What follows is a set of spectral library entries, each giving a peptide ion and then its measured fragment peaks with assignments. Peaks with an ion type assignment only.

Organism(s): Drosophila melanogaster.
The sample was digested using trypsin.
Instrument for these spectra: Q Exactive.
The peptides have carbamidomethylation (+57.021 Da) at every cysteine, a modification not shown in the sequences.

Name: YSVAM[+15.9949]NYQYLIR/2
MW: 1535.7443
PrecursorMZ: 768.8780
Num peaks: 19
136.076 51 Y immonium
158.091 4 y(1)-NH3
175.119 40 y(1)
223.107 26 a(2)
233.092 21 b(2)-H2O
251.103 36 b(2)
258.144 7 internal SVA
288.202 9 y(2)
332.160 38 b(3)-H2O
350.169 6 b(3)
401.286 30 y(3)
564.346 29 y(4)
692.411 41 y(5)
855.468 43 y(6)
969.518 100 y(7)
1052.549 34 y(8)-CH4SO
1116.539 28 y(8)
1123.584 49 y(9)-CH4SO
1187.579 55 y(9)
Confidence: 99%

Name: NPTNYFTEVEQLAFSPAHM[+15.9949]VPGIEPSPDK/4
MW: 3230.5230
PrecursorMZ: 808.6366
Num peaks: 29
101.070 10 Q immonium
102.055 20 E immonium
110.071 9 H immonium
120.081 36 F immonium
129.102 15 y(1)-H2O
136.076 21 Y immonium
147.113 5 y(1)
201.123 6 internal EV-CO
212.103 5 b(2)
216.097 5 internal TN
229.116 8 internal EV
240.098 12 internal EQ-H2O
243.133 5 internal IE
258.109 10 internal EQ
359.192 23 y(3)
470.248 7 y(9)²⁺
543.279 51 y(5)
590.254 9 b(5)
661.826 10 y(12)²⁺
672.309 7 y(6)
862.916 13 y(16)²⁺
939.476 82 y(9)
954.976 25 y(18)²⁺
967.402 31 b(8)
1049.469 9 b(9)-NH3
1066.474 21 b(9)
1490.718 36 y(14)
1577.750 26 y(15)
1795.868 100 y(17)
Confidence: 99%

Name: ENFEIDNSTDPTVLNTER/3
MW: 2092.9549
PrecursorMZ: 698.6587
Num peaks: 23
102.056 4 a(1)
120.081 43 F immonium
171.113 6 internal PT-CO
173.130 3 internal TV-CO
175.119 22 y(1)
181.097 4 internal PT-H2O
183.113 3 internal TV-H2O
199.107 5 internal PT
201.124 6 internal TV
226.081 9 b(2)-H2O
244.093 5 b(2)
277.117 11 internal FE
373.148 15 b(3)-H2O
391.160 4 b(3)
502.195 7 b(4)-H2O
519.250 19 y(4)
632.336 44 y(5)
714.382 4 y(6)-NH3
731.408 23 y(6)
832.444 23 y(7)
911.485 17 y(8)-H2O
929.505 100 y(8)
1044.527 6 y(9)
Confidence: 99%

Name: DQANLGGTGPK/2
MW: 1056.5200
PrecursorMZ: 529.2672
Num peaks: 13
101.071 14 Q immonium
129.102 74 y(1)-H2O
130.086 27 y(1)-NH3
147.113 27 y(1)
226.083 14 b(2)-H2O
226.155 17 y(2)-H2O
227.067 16 b(2)-NH3
244.094 84 b(2)
244.166 90 y(2)
516.277 100 y(6)
629.360 47 y(7)
743.395 87 y(8)
814.439 100 y(9)
Confidence: 99%